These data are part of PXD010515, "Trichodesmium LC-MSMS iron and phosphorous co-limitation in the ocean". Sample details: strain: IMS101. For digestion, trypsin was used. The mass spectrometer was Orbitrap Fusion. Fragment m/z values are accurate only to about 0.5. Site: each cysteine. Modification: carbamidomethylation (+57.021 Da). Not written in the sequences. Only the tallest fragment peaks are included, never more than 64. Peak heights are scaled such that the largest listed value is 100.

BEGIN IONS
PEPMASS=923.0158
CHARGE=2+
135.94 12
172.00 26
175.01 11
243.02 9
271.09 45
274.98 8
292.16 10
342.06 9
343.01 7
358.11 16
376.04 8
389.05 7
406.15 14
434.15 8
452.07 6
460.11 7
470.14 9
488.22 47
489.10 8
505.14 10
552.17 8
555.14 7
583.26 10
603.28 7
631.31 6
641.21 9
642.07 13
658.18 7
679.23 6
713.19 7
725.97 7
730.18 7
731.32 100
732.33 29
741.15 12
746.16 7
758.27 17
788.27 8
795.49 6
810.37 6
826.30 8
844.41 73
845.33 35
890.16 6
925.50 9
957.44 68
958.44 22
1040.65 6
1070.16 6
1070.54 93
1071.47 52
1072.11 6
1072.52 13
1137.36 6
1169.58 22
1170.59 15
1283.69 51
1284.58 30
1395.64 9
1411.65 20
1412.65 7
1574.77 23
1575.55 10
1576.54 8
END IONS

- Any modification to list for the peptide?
  No modification to report.

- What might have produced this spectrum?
  NGVYQNVLLIGADILSR
Confidence: confident, 99%

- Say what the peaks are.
  135.94 [imm Y]; 172.00 [b2]; 175.01 [y1]; 243.02 [a3]; 271.09 [b3]; 358.11 [y3-NH3]; 406.15 [a4]; 434.15 [b4]; 470.14 [y4-H2O or y9-H2O 2+]; 488.22 [y4]; 489.10 [y4 isotope]; 603.28 [y5]; 658.18 [b6-H2O]; 713.19 [y7-H2O]; 731.32 [y7]; 732.33 [y7 isotope]; 758.27 [b7-NH3]; 788.27 [y14 2+]; 826.30 [y8-H2O]; 844.41 [y8]; 845.33 [y8 isotope]; 957.44 [y9]; 958.44 [y9 isotope]; 1070.54 [y10]; 1071.47 [y10 isotope]; 1169.58 [y11]; 1170.59 [y11 isotope]; 1283.69 [y12]; 1284.58 [y12 isotope]; 1411.65 [y13]; 1412.65 [y13 isotope]; 1574.77 [y14]

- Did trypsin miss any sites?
  None.

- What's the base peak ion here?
  Identity of m/z 731.32: y7 - the last 7 residues (GADILSR), charge 1+.

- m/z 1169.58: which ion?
  You are looking at y11 at m/z 1169.58, which corresponds to the last 11 residues (VLLIGADILSR), charge 1+.